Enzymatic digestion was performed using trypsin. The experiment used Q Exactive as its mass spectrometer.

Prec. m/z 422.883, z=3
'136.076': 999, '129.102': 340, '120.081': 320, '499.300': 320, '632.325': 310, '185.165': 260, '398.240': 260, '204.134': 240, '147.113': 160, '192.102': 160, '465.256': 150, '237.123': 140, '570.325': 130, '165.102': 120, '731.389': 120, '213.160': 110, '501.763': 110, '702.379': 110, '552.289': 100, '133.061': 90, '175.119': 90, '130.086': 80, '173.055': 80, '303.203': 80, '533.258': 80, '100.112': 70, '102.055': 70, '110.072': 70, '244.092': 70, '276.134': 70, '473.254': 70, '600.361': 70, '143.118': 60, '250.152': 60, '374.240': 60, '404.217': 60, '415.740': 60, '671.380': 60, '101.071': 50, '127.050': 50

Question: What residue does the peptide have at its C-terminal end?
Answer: K = lysine.

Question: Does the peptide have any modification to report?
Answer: Yes, the peptide is modified: deamidation on N4.

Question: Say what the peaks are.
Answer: 147.113 -> y1 +K, 204.134 -> y2 +G, 303.203 -> y3 +V, 374.240 -> y4 +A, 702.379 -> y8, 415.740 -> y9++ +K, 473.254 -> y10++ +N[+0.9840], 501.763 -> y11++ +G, 552.289 -> y12++ +T, 129.102 -> y1-H2O, 130.086 -> y1-NH3, 570.325 -> y7-NH3, 237.123 -> a2, 173.055 -> int. GN[+0.9840], 136.076 -> immonium Y

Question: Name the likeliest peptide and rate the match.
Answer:
  YTGN[+0.9840]KDAAAAVGK (99%)

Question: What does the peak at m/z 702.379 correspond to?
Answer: The peak at m/z 702.379 is assigned to y8, which represents the last 8 residues (DAAAAVGK), charge 1+.